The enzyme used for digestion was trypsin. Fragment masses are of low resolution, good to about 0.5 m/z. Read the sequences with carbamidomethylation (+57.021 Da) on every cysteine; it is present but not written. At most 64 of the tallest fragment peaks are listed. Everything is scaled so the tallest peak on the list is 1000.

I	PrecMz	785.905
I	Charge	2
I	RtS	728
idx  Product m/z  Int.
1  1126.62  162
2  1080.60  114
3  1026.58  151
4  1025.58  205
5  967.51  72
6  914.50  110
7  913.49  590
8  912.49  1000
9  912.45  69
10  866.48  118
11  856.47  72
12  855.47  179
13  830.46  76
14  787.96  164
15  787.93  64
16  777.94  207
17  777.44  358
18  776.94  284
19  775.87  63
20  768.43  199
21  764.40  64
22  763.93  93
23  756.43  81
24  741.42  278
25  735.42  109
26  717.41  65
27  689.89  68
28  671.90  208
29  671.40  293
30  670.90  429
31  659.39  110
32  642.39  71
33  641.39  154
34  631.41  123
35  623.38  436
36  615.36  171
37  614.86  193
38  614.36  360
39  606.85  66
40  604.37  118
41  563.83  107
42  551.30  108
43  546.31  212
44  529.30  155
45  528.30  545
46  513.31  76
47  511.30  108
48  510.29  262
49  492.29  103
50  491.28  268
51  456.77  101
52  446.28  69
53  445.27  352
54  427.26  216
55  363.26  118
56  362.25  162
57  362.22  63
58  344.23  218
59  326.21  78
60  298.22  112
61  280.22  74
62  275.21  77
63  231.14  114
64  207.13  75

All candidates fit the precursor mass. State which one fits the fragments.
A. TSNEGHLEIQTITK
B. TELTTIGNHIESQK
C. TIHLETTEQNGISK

Chosen: B (TELTTIGNHIESQK).

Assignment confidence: secure, 99%
Fragment matches: 275.21 y2, 362.25 y3, 491.28 y4, 604.37 y5, 741.42 y6, 855.47 y7, 912.49 y8, 456.77 y8^2, 1025.58 y9, 513.31 y9^2, 1126.62 y10, 563.83 y10^2, 614.36 y11^2, 670.90 y12^2, 735.42 y13^2, 231.14 b2, 344.23 b3, 445.27 b4, 546.31 b5, 659.39 b6, 830.46 b8, 967.51 b9, 1080.60 b10, 326.21 b3-18, 427.26 b4-18, 528.30 b5-18, 641.39 b6-18, 631.41 a6, 776.94 precursor-18^2, 446.28 b4 M+1, 492.29 y4 M+1, 529.30 b5-18 M+1, 856.47 y7 M+1, 913.49 y8 M+1, 1026.58 y9 M+1